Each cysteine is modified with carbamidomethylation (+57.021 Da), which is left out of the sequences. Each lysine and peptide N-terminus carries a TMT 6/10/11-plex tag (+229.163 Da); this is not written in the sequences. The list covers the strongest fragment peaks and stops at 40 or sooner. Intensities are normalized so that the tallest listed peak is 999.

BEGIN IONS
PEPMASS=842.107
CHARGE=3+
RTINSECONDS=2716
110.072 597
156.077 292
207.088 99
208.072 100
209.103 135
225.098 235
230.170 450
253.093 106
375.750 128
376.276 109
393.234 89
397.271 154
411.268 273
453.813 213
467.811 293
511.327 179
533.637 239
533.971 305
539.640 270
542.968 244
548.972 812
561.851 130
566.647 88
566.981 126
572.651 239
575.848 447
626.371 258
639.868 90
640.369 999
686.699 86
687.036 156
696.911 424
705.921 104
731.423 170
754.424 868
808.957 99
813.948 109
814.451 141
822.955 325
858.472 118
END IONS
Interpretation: YKAISEELDHALNDM(+15.99)TSI (0.99)
Chemical formula: C104[13C]8H180N24[15N]2O37S | Calculated monoisotopic mass: 2523.2933 Da | Explained intensity: 57% | Backbone bonds with an ion: 11 of 17 | Source protein: Tropomyosin alpha-1 chain (Tpm1, P58771) | Location: 267-284 | Stretches of unproven order: L12-I18
Fragment matches: 110.072 imm(H) | 209.103 HA internal | 225.098 DH-CO internal | 230.170 intact tag | 253.093 DH internal | 375.750 b2++ | 393.234 b1+ | 411.268 b3++ | 467.811 b4++ | 511.327 b5++ | 575.848 b6++ | 640.369 b7++ | 696.911 b8++ | 754.424 b9++ | 813.948 b10-H2O++ | 814.451 b10-H2O++ isotope | 822.955 b10++ | 858.472 b11++

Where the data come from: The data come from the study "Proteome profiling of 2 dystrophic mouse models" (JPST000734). Sample from Mus musculus. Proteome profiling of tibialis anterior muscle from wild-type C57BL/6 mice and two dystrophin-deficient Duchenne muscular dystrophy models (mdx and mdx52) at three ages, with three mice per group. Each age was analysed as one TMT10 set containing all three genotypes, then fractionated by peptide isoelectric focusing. The protease used was trypsin. Precursors were fragmented using HCD; instrument: Q Exactive.